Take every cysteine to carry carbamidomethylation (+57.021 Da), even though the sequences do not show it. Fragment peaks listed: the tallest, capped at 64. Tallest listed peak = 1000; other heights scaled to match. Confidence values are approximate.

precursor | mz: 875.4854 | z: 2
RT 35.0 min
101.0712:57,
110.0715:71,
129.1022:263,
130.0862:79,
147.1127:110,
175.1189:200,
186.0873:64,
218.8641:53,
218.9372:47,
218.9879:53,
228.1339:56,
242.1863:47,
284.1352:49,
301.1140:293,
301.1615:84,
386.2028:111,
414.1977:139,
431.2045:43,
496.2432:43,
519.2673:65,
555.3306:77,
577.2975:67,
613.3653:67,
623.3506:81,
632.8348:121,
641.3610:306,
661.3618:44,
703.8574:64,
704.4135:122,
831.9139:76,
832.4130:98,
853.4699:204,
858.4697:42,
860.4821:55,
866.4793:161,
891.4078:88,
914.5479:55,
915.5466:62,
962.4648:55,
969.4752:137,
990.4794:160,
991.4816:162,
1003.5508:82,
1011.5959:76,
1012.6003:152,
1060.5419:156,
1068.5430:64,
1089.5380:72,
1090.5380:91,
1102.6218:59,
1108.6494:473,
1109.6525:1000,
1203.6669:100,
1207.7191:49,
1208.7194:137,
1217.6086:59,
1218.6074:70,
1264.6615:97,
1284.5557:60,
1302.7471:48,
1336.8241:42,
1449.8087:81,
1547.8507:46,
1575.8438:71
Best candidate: SGRFVTVQTISGTGALR (confidence 90%)
Modifications: none | Share of listed intensity explained: 16% | Backbone bonds with an ion: 7 of 16 | Taxon: Homo sapiens | Order taken from the database: S1-R3, Q8-I10, S11-L16
Annotated peaks: 175.12 (y1) | 661.36 (y7) | 1003.55 (y10) | 1102.62 (y11) | 1203.67 (y12) | 1302.75 (y13) | 1449.81 (y14) | 301.16 (b3) | 1575.84 (b16) | 858.47 (y9-NH3) | 284.14 (b3-NH3) | 431.20 (b4-NH3) | 1547.85 (a16) | 866.48 (prec-H2O(2+)) | 101.07 (Q immonium)
Probably co-isolated: GQDIKVPPPLPQFGKK (2+, m/z 875.01): 147.11 (y1) | 186.09 (b2) | 301.11 (b3) | 414.20 (b4) | 641.36 (b6) | 914.55 (y8) | 1011.60 (y9) | 1108.65 (y10) | 1207.72 (y11)

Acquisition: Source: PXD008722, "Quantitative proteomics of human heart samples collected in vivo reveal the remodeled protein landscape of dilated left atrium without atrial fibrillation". The biological source of the sample is Homo sapiens. Recorded for this sample: material: right atrium biopsy; clinical group: mitral valve regurgitation; fraction: 7. The protease used was trypsin. For these measurements the instrument was Q Exactive and fragmentation was done by HCD.